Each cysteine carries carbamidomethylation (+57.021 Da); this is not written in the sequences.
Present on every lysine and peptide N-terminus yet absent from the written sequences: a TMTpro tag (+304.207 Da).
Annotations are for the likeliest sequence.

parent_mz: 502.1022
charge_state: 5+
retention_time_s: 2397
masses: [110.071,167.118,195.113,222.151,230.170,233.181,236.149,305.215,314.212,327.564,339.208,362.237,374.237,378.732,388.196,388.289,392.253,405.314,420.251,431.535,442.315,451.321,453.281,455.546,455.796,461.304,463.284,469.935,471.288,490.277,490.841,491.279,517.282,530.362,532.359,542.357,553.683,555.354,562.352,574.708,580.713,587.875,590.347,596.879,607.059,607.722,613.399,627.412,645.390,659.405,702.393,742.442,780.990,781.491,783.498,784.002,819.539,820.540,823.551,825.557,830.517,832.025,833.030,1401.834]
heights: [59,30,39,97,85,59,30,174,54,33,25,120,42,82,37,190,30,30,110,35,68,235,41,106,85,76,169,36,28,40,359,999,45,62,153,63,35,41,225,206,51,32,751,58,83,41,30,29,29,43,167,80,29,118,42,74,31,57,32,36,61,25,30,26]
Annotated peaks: 167.118 -> int. PP-CO, 195.113 -> int. PP, 305.215 -> intact tag, 327.564 -> y3+++, 362.237 -> b1, 442.315 -> y2++, 451.321 -> y1, 463.284 -> a2, 490.841 -> y3++, 491.279 -> b2, 530.362 -> int. PK, 532.359 -> y4-H3PO4++, 562.352 -> a3, 590.347 -> b3, 596.879 -> y5-H3PO4++, 627.412 -> int. PPK, 659.405 -> int. PKE
Peptide call: GEVPPKET(+79.97)PKK (very strong, 99%)
Chemical formula: C86[13C]28H193N18[15N]8O32P
Theoretical neutral mass: 2505.4714 Da
Error: +1.3 ppm
Matched intensity: 56%
Backbone bonds with an ion: 6 of 10
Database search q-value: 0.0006
Protein match: MARCKS-related protein (MARCKSL1, P49006)
Organism: Homo sapiens
Precursor neutral mass: 2505.475 Da
Order not fixed by the main ion series: P4-T8

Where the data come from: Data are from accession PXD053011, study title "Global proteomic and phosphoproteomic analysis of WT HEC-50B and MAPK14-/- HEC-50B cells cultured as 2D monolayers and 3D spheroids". The sample under study is from Homo sapiens. Sample details: strain: HEC-50B; material: cells; time: 12 days culture; extract: phosphopeptides (Fe-NTA enrichment); mixed conditions: wild type and MAPK14 knockout, 2D monolayer and 3D spheroid; fraction: 4. Cleaved with trypsin. Mass spectrometer Orbitrap Exploris 480, fragmentation HCD.